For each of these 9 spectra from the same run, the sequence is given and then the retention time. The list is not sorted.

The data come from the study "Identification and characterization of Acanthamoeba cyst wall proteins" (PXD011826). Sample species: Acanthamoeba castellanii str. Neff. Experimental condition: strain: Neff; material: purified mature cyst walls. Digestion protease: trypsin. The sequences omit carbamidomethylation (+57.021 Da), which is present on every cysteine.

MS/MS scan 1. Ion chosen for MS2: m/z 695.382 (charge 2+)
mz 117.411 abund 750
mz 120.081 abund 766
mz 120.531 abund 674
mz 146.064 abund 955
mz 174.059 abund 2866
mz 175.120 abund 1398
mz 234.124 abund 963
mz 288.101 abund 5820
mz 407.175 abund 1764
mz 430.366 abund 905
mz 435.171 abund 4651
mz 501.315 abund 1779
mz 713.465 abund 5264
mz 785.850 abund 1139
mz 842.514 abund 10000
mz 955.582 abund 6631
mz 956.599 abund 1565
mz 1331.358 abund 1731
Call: [Acetyl]-MNFLELVNLVR
Confidence in the match: 0.99
Peak assignments:
842.514	y(7)
955.582	y(8)
288.101	b(2)
713.465	y(6)
435.171	b(3)
174.059	b(1)
501.315	y(4)
407.175	a(3)
175.120	y(1)
146.064	a(1)
120.081	immonium F
Elution time: 50.9 minutes

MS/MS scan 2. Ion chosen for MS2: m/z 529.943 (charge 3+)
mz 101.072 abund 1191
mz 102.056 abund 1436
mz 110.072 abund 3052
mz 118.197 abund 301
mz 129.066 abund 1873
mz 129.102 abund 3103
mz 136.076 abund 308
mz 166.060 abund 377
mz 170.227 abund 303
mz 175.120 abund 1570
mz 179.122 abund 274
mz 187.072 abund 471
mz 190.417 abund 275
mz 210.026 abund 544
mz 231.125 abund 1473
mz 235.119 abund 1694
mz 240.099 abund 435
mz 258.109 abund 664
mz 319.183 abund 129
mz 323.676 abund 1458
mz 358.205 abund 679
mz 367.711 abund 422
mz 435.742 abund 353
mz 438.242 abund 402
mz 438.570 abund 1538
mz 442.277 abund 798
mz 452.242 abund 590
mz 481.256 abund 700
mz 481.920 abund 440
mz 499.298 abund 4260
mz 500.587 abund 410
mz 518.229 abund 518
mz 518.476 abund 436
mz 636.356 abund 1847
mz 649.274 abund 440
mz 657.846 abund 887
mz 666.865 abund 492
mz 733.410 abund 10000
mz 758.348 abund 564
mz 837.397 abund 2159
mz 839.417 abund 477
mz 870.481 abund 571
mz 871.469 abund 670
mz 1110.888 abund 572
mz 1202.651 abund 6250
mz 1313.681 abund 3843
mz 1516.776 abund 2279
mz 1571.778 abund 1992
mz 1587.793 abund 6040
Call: AGEQGFKHPHGPAVR
Confidence in the match: 0.99
Peak assignments:
733.410	y(7)
1202.651	y(11)
499.298	y(5)
1313.681	y(12)-NH3
110.072	immonium H
1516.776	y(14)
837.397	b(8)-H2O
129.066	b(2)
636.356	y(6)
235.119	int(HP)
175.120	y(1)
102.056	immonium E
101.072	a(2)
442.277	y(4)
258.109	b(3)
187.072	int(GE)
240.099	b(3)-H2O
435.742	y(8)++
Elution time: 14.0 minutes

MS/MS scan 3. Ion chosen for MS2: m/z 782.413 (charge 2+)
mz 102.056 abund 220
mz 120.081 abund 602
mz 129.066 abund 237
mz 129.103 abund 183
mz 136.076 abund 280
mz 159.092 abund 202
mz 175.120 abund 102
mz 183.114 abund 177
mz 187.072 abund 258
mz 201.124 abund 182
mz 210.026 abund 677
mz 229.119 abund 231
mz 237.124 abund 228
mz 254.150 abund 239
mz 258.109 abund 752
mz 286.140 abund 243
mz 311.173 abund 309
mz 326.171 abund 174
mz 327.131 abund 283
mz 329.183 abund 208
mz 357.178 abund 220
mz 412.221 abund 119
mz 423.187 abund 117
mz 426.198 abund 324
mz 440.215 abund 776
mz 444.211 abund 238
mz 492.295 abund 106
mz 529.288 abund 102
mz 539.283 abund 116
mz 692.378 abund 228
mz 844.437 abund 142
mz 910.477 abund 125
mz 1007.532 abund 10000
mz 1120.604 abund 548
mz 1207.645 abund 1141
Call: AGEVSIPFAAELFGR
Confidence in the match: 0.99
Peak assignments:
1007.532	y(9)
1207.645	y(11)
258.109	b(3)
120.081	immonium F
1120.604	y(10)
426.198	b(5)-H2O
187.072	int(GE)
286.140	int(GEV)
444.211	b(5)
129.066	b(2)
229.119	int(EV)
692.378	y(6)
357.178	b(4)
102.056	immonium E
329.183	a(4)
201.124	int(SI)
183.114	int(SI-H2O)
910.477	y(8)
539.283	b(6)-H2O
492.295	y(4)
175.120	y(1)
Elution time: 39.0 minutes

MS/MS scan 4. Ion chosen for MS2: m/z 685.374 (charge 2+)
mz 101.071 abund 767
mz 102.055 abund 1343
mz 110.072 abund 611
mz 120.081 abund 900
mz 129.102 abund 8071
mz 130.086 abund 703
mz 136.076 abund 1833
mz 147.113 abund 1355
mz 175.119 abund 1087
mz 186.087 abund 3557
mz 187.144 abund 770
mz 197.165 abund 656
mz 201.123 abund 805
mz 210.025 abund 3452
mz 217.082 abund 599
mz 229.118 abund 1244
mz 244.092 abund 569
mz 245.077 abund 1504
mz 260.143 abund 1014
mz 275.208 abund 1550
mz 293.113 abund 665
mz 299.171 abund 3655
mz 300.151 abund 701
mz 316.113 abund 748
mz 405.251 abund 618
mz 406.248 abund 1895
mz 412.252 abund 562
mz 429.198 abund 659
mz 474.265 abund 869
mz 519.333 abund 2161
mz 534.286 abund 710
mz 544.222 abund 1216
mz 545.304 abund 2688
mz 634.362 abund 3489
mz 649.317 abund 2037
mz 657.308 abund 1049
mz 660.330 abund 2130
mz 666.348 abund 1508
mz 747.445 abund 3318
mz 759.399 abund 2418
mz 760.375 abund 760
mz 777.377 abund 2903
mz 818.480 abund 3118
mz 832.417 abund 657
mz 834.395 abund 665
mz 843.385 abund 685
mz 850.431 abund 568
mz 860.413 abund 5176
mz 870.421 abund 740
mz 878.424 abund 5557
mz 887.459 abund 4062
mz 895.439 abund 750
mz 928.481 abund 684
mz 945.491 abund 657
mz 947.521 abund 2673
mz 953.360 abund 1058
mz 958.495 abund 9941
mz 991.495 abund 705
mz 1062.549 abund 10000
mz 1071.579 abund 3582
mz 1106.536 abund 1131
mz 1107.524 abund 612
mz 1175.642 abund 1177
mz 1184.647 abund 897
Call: ANLLAQVDAGIER
Confidence in the match: 0.99
Peak assignments:
958.495	y(9)
887.459	y(8)
299.171	b(3)
1071.579	y(10)
186.087	b(2)
545.304	y(5)
759.399	y(7)
660.330	y(6)
102.055	immonium E
175.119	y(1)
474.265	y(4)
101.071	immonium Q
244.092	int(DAG)
412.252	b(4)
Elution time: 29.8 minutes

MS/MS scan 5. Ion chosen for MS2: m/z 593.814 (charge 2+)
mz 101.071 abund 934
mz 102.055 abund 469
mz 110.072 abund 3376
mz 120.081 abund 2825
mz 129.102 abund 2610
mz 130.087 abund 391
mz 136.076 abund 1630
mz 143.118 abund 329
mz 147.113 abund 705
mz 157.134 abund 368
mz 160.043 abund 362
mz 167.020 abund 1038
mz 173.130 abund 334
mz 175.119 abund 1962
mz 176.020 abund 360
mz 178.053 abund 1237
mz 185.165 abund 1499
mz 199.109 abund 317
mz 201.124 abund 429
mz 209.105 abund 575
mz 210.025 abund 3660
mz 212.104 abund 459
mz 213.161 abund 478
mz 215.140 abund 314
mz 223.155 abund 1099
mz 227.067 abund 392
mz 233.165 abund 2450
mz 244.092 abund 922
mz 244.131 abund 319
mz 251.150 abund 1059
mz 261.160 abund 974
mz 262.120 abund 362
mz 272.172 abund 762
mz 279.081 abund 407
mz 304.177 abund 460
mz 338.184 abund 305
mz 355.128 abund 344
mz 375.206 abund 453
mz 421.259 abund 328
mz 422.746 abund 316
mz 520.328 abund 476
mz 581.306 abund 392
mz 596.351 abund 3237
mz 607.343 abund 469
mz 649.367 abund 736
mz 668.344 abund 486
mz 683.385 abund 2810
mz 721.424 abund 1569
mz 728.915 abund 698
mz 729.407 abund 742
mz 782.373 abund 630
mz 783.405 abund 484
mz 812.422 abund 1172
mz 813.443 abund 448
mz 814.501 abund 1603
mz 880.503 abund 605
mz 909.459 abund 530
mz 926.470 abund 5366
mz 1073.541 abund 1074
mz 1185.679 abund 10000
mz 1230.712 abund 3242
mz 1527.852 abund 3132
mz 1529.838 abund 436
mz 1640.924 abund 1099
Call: IFNESPINPR
Confidence in the match: 0.99
Peak assignments:
926.470	y(8)
596.351	y(5)
120.081	immonium F
683.385	y(6)
233.165	a(2)
175.119	y(1)
812.422	y(7)
1073.541	y(9)
261.160	b(2)
272.172	y(2)
783.405	b(7)-H2O
102.055	immonium E
375.206	b(3)
Elution time: 22.8 minutes

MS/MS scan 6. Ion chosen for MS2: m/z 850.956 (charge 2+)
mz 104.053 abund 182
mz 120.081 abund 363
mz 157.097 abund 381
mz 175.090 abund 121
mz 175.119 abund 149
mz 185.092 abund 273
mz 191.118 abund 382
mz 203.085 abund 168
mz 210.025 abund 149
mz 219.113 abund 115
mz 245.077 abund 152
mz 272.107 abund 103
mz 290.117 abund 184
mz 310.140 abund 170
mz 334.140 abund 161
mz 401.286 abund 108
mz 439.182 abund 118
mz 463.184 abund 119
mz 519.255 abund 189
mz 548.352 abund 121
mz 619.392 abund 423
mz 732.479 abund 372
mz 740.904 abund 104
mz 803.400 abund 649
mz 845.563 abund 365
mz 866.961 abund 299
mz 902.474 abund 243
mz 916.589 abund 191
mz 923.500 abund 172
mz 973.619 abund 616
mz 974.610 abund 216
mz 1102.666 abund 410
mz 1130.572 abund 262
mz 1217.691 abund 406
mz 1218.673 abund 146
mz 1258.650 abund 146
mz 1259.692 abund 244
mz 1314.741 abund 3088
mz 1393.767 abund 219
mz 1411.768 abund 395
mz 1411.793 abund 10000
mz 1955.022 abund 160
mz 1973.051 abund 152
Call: MASPPDEGALIAFLLR
Confidence in the match: 0.99
Peak assignments:
1411.793	y(13)
1314.741	y(12)
973.619	y(9)
619.392	y(5)
1102.666	y(10)
1217.691	y(11)
191.118	int(AF-CO)
157.097	int(SP-CO)
732.479	y(6)
845.563	y(7)
120.081	immonium F
185.092	int(SP)
1393.767	y(13)-H2O
916.589	y(8)
290.117	b(3)
104.053	immonium M
310.140	int(PPD)
203.085	b(2)
245.077	int(DE)
175.119	y(1)
548.352	y(4)
175.090	a(2)
439.182	int(PPDE)
219.113	int(AF)
401.286	y(3)
740.904	y(14)-H2O++
272.107	b(3)-H2O
Elution time: 42.1 minutes

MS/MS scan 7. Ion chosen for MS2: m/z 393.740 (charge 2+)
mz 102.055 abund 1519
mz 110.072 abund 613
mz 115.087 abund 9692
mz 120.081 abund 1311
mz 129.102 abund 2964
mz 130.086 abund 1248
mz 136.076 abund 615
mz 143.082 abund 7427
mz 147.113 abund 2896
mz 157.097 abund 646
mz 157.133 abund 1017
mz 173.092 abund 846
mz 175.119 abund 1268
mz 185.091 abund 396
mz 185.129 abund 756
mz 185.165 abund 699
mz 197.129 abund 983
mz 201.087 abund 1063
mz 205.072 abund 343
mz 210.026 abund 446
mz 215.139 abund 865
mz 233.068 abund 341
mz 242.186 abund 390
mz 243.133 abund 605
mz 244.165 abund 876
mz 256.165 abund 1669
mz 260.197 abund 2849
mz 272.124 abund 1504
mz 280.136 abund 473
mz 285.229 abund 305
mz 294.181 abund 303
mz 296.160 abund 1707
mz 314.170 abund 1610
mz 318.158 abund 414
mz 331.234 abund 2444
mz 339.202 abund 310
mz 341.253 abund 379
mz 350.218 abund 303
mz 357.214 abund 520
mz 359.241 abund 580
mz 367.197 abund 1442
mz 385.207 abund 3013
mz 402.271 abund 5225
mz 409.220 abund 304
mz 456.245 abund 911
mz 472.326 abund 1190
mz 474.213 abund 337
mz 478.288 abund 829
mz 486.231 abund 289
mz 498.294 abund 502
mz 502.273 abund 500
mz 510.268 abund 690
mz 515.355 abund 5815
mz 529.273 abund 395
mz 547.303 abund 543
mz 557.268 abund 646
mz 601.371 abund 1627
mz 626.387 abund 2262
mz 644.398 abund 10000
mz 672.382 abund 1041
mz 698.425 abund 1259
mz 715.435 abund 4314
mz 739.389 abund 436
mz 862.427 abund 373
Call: AAEIAALK
Confidence in the match: 0.99
Peak assignments:
644.398	y(6)
115.087	a(2)
143.082	b(2)
515.355	y(5)
402.271	y(4)
715.435	y(7)
385.207	b(4)
129.102	y(1)-H2O
147.113	y(1)
260.197	y(2)
331.234	y(3)
626.387	y(6)-H2O
296.160	int(AEI-H2O)
256.165	int(IAA)
314.170	int(AEI)
102.055	immonium E
272.124	b(3)
367.197	b(4)-H2O
130.086	y(1)-NH3
201.087	int(AE)
157.133	int(IA-CO)
456.245	b(5)
215.139	int(EI-CO)
173.092	int(AE-CO)
185.129	int(IA)
243.133	int(EI)
357.214	a(4)
242.186	y(2)-H2O
Elution time: 19.4 minutes

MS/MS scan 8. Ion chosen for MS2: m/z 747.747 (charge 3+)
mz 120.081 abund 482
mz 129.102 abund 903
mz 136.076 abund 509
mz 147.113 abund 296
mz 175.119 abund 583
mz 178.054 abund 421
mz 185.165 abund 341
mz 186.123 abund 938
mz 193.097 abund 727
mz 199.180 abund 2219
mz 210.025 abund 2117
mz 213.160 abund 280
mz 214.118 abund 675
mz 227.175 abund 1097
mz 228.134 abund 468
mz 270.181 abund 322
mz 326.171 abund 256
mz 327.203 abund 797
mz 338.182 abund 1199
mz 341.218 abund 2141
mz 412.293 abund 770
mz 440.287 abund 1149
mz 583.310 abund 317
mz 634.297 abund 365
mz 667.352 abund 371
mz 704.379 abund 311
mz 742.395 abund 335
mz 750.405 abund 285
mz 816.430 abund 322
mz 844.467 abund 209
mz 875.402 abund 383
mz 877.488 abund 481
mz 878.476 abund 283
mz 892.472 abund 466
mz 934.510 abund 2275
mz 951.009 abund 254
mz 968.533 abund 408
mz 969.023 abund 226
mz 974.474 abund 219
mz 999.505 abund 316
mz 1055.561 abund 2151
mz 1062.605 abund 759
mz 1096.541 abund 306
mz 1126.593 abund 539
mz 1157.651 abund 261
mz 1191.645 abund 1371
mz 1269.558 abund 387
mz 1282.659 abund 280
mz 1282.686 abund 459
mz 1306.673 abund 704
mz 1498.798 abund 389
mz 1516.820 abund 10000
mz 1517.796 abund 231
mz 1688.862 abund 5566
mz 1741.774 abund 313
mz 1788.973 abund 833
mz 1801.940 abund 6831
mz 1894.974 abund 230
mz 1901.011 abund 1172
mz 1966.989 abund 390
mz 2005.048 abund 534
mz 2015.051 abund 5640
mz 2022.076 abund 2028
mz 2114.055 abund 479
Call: IINVIGDPIDEKGPIYSNKR
Confidence in the match: 0.99
Peak assignments:
1516.820	y(13)
1801.940	y(16)
2015.051	y(18)
1688.862	y(15)
934.510	y(8)
199.180	a(2)
1055.561	y(19)-H2O++
341.218	b(3)
1191.645	y(10)
1901.011	y(17)
440.287	b(4)
227.175	b(2)
186.123	int(KG)
327.203	int(INV)
412.293	a(4)
1062.605	y(9)
1306.673	y(11)
214.118	int(NV)
175.119	y(1)
136.076	immonium Y
877.488	y(7)
228.134	int(IN)
892.472	y(16)-H2O++
1498.798	y(13)-H2O
667.352	y(5)
185.165	int(VI-CO)
270.181	int(VIG)
816.430	y(14)++
583.310	int(PIDEK)
213.160	int(VI)
326.171	int(DPI)
951.009	y(17)++
Elution time: 26.6 minutes

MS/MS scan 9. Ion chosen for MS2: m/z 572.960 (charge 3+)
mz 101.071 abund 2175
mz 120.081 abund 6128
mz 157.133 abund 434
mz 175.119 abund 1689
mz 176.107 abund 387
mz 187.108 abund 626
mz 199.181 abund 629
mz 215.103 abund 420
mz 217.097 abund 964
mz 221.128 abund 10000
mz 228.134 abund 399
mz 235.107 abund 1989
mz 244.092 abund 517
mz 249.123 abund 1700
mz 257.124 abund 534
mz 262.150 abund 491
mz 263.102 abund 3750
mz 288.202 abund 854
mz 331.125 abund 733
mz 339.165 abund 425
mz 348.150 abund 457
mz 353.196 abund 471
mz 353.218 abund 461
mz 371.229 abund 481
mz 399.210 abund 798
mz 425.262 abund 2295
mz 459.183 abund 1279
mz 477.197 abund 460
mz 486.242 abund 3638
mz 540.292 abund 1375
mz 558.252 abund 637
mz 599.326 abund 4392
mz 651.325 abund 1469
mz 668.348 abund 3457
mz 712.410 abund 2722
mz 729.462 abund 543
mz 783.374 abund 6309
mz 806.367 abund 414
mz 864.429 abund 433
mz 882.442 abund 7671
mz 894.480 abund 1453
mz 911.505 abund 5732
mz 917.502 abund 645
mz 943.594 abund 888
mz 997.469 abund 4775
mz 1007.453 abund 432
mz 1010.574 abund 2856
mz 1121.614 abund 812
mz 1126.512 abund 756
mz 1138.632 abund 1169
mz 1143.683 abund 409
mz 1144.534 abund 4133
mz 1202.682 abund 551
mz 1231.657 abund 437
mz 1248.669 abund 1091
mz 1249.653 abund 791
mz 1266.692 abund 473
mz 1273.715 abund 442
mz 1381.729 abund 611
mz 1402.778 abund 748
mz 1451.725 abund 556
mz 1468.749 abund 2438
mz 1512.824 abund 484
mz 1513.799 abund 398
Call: TFSDQQVQAIISHSR
Confidence in the match: 0.99
Peak assignments:
221.128	a(2)
120.081	immonium F
911.505	y(8)
599.326	y(5)
486.242	y(4)
1010.574	y(9)
712.410	y(6)
1468.749	y(13)
101.071	immonium Q
235.107	int(FS)
249.123	b(2)
175.119	y(1)
894.480	y(8)-NH3
459.183	int(SDQQ)
1138.632	y(10)
1248.669	y(11)-H2O
217.097	int(FS-H2O)
1121.614	y(10)-NH3
399.210	y(3)
1249.653	y(11)-NH3
331.125	int(SDQ)
1381.729	y(12)
1451.725	y(13)-NH3
257.124	int(QQ)
244.092	int(DQ)
262.150	y(2)
1266.692	y(11)
806.367	b(7)
228.134	int(QV)
Elution time: 26.2 minutes